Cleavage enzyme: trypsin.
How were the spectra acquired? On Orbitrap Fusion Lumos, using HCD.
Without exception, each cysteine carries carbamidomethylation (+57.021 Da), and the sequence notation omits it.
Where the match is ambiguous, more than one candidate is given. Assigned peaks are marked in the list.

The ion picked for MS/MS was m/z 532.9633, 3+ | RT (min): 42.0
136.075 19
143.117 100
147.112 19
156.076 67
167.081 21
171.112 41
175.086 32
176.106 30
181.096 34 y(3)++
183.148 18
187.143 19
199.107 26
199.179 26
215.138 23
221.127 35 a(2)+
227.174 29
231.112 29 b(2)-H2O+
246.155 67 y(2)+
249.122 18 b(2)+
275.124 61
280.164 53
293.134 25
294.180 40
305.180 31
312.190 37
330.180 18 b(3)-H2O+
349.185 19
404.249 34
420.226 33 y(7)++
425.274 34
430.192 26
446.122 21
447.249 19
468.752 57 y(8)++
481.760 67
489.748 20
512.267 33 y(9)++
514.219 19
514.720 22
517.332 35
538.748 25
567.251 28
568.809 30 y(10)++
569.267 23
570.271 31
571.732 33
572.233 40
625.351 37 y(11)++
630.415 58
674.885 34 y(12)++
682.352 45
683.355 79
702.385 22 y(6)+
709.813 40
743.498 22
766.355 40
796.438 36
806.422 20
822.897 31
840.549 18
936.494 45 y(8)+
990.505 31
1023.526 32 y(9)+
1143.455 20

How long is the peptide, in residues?
Residue count: 14.

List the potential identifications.
FTVLISPHVNKDAR (prob. 99%)

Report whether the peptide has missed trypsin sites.
Cleavage did not occur after K11; the total is 1.

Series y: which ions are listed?
y2, y3, y6, y7, y8, y9, y10, y11 and y12.

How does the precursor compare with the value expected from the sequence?
From the calculated m/z, 532.9667, an error of -6.4 ppm follows.

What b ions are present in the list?
b2.